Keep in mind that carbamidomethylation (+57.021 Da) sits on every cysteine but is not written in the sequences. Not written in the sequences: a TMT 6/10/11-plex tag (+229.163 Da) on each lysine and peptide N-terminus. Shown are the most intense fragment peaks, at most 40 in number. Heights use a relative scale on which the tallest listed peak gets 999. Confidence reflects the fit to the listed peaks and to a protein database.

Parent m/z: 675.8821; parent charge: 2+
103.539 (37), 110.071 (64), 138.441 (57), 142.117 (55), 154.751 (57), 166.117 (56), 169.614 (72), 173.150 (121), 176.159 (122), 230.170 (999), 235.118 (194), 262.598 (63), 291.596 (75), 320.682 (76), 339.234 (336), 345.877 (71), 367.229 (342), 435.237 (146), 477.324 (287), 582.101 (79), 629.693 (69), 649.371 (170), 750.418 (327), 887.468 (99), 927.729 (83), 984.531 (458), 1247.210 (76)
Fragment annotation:
477.324	y2
649.371	y4
750.418	y5
984.531	y7
367.229	b1
435.237	y6-H2O^2
339.234	a1
235.118	int PH
110.071	imm. H
230.170	tag ion
Assignment: HPHTGDTK
Probability correct: 0.99
Error: +2.9 ppm
Matched intensity: 72%
Protein: Death-associated protein 1 (DAP, P51397)
Residues: 30-37
Species: Homo sapiens

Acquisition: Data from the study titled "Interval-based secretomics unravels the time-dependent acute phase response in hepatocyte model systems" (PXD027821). Sampled organism(s): Homo sapiens. Sample details: material: secretome (cell culture supernatant). Protease for the digest: trypsin. The experiment used Q Exactive as its mass spectrometer.